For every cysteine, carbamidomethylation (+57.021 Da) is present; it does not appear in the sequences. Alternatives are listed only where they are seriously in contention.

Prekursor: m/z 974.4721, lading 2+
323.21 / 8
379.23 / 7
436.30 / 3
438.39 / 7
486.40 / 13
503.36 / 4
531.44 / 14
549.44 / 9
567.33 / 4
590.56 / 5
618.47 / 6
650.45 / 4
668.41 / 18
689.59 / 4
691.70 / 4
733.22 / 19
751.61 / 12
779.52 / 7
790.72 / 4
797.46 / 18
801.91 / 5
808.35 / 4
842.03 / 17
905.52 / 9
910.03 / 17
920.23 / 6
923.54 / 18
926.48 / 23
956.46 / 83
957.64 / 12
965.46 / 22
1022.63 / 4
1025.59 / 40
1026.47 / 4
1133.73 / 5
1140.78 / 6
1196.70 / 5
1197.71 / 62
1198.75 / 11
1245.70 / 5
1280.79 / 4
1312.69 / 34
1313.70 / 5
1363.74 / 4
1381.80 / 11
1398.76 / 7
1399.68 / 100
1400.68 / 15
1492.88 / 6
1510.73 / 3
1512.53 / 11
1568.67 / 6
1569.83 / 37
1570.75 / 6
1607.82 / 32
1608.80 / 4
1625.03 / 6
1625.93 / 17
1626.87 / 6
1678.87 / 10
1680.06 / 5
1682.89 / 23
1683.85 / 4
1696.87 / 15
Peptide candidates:
1) EK[Label:13C(6)15N(2)]LGISDGDVEETEDAPK[Label:13C(6)15N(2)], probability 0.99
Modified residues: a heavy SILAC label on K2 and a heavy SILAC label on K18
Molecular formula: C68[13C]12H130N16[15N]4O35
Mass error: +0.3 ppm
Share of listed intensity explained: 76%
Backbone bonds with an ion: 15 of 17
Protein's organism: Staphylococcus aureus
Annotation: y3+ 323.21, b3+ 379.23, b4+ 436.30, y4+ 438.39, b5-H2O+ 531.44, b5+ 549.44, y5+ 567.33, b6-H2O+ 618.47, y6-H2O+ 650.45, y6+ 668.41, b7+ 751.61, y7-H2O+ 779.52, y7+ 797.46, y16++ 842.03, b9-H2O+ 905.52, y17++ 910.03, b9+ 923.54, y8+ 926.48, precursor-H2O++ 965.46, b10+ 1022.63, y9+ 1025.59, y9+ isotope 1026.47, b11-H2O+ 1133.73, y11+ 1197.71, y11+ isotope 1198.75, b12+ 1280.79, y12+ 1312.69, y12+ isotope 1313.70, b13-H2O+ 1363.74, b13+ 1381.80, y13+ 1399.68, y13+ isotope 1400.68, b14-H2O+ 1492.88, b14+ 1510.73, y15+ 1569.83, y15+ isotope 1570.75, b15-H2O+ 1607.82, b15+ 1625.93, b15+ isotope 1626.87, b16-H2O+ 1678.87, b16-H2O+ isotope 1680.06, y16+ 1682.89, y16+ isotope 1683.85, b16+ 1696.87

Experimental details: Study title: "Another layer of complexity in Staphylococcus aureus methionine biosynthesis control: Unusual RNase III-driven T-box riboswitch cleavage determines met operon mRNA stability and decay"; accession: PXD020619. Organism: Staphylococcus aureus subsp. aureus str. Newman. Sample conditions: strain: Newman; material: cells; medium: chemically defined medium without methionine; treatment: methionine addition after methionine deprivation; dose: 10 mM methionine. Proteins were digested with trypsin. Low-resolution MS/MS; allow 0.5 m/z on fragment masses.